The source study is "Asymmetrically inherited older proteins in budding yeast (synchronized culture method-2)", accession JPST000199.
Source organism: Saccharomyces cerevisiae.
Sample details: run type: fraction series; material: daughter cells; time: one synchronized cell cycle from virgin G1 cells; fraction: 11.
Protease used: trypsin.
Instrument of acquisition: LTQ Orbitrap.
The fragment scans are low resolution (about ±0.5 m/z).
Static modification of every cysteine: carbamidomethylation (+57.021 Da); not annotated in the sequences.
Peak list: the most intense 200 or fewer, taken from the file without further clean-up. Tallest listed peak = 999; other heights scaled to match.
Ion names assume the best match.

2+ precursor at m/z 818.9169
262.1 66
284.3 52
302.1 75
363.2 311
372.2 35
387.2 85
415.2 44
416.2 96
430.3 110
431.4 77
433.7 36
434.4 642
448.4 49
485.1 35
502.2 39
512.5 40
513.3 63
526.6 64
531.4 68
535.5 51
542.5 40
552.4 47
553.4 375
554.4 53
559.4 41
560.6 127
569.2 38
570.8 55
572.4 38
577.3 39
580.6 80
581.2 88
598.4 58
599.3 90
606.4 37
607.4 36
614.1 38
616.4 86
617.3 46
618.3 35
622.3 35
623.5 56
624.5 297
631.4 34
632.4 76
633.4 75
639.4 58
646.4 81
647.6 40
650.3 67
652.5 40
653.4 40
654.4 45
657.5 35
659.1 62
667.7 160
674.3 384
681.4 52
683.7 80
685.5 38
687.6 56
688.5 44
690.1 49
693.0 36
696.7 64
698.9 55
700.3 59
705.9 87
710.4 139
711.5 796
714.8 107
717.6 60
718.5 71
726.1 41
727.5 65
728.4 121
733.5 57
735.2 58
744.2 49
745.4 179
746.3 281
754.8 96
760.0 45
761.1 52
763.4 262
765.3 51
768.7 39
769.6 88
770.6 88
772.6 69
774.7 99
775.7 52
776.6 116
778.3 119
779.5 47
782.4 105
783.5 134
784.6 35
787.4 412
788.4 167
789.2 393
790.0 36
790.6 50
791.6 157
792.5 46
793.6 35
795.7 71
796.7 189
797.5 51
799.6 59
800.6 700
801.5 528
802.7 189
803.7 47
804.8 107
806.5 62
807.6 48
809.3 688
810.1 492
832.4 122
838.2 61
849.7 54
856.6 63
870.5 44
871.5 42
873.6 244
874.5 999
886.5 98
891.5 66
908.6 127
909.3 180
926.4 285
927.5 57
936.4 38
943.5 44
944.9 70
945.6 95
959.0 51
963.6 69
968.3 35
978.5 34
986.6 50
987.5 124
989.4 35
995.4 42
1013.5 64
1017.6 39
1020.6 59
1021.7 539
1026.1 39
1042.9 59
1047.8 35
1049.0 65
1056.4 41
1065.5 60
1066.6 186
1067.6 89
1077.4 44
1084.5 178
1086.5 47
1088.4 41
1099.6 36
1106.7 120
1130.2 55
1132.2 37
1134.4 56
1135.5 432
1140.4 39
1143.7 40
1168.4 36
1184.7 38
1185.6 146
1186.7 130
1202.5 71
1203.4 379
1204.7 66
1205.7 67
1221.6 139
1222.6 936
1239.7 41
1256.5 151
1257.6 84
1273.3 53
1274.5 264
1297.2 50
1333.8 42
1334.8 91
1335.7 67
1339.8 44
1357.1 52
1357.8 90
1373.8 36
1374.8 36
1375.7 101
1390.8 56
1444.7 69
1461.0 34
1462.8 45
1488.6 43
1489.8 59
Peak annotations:
- y5, 553.4
- y6 +A, 624.5
- y7 +S, 711.5
- y8 +Y, 874.5
- y9 +F, 1021.7
- y10 +N, 1135.5
- y11 +S, 1222.6
- y14^2 +SDI, 769.6
- b3 +VSD, 302.1
- b4 +I, 415.2
- b5 +S, 502.2
- b6 +N, 616.4
- b7 +F, 763.4
- b8 +Y, 926.4
- b9 +S, 1013.5
- b10 +A, 1084.5
- y6-18, 606.4
- b6-18, 598.4
- b6-17, 599.3
- b7-18, 745.4
- b7-17, 746.3
- b10-18, 1066.6
- a4, 387.2
- y5 iso1, 554.4
- b6 iso1, 617.3
- b8 iso1, 927.5
- b10-18 iso1, 1067.6
Candidates, best first:
1. VSDISNFYSALATSR(+6.02) (confident, 99%)
Molecular formula: C65[13C]6H111N19O25 | Monoisotopic mass: 1635.8200 Da | Mass error: -0.4 ppm | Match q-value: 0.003 | Measured neutral mass: 1635.819 Da